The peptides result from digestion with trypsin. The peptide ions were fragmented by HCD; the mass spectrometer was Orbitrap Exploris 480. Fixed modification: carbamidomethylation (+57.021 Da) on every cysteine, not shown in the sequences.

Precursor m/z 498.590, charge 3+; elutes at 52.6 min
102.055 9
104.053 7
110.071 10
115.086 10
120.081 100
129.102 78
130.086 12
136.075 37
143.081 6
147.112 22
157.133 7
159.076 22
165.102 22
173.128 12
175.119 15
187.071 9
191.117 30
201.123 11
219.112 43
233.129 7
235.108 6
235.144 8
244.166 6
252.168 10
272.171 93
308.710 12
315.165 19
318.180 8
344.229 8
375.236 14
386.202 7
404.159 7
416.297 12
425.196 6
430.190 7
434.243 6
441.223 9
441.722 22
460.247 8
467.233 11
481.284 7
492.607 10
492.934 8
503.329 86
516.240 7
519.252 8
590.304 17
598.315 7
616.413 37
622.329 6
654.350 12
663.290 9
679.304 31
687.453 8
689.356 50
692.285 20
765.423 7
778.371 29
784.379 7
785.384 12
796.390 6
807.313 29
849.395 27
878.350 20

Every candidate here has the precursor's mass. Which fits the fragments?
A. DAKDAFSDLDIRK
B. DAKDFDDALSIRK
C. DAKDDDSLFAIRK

Best fit: B

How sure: firm, 99%
Fragment assignments:
120.081	imm F
129.102	y1-H2O
130.086	y1-NH3
147.112	y1
159.076	a2
187.071	b2
252.168	y4++
308.710	y5++
315.165	b3
344.229	y6++
404.159	b7++
416.297	y3
430.190	b4
460.247	y12+++
503.329	y4
590.304	y10++
616.413	y5
654.350	y11++
687.453	y6
692.285	b6
807.313	b7
878.350	b8
Further peaks fit a co-eluting peptide: FAVYEDPR (2+), giving y1 175.119, b2 219.112, y2 272.171, b3 318.180, y4 516.240, y5 679.304, y6 778.371